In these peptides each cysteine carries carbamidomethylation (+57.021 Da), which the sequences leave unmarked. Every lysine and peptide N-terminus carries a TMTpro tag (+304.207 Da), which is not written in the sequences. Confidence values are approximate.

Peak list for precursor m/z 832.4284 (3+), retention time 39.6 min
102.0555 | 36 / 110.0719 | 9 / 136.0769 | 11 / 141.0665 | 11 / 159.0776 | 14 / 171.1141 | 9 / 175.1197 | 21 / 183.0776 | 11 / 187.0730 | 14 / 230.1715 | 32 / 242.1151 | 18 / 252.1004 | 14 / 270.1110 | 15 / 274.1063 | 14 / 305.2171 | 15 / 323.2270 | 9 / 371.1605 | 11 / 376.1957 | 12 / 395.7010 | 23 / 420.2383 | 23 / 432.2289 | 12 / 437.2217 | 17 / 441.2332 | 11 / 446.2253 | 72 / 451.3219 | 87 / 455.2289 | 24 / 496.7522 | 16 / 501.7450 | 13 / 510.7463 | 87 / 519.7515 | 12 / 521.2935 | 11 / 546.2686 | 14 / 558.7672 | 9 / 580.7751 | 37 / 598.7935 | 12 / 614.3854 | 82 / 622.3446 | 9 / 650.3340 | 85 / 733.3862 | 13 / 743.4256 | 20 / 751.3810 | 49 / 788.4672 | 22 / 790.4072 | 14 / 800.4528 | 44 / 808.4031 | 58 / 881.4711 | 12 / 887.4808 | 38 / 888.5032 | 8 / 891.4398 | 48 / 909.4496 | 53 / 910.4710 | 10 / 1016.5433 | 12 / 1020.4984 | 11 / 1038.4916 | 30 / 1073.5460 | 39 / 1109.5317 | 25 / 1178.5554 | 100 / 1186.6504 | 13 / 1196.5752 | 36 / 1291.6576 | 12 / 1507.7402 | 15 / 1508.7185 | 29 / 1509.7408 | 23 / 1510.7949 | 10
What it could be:
#1 DTETGTEASILGESGEYK (99%)
Modified residues: only the fixed ones | Chemical formula: C94[13C]14H173N21[15N]4O41 | Mass error: +2.5 ppm | Explained intensity: 57% | Bond coverage: 15 of 17 | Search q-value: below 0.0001 | Stretches of unproven order: G12-E13
Matched peaks:
102.0555: E immonium
136.0769: Y immonium
141.0665: internal TG-H2O
159.0776: internal TG
171.1141: internal LG
187.0730: internal GE
274.1063: internal GES
305.2171: cleaved tag
420.2383: b_1
451.3219: y_1
521.2935: b_2
614.3854: y_2
622.3446: a_3
650.3340: b_3
743.4256: y_3
751.3810: b_4
800.4528: y_4
808.4031: b_5
887.4808: y_5
891.4398: b_6-H2O
909.4496: b_6
1038.4916: b_7
1073.5460: y_7
1109.5317: b_8
1178.5554: b_9-H2O
1196.5752: b_9

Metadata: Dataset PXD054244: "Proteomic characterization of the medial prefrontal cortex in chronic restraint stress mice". This sample is of Mus musculus origin. Recorded for this sample: material: medial prefrontal cortex. Digestion protease: trypsin. Data were collected on Orbitrap Fusion Lumos.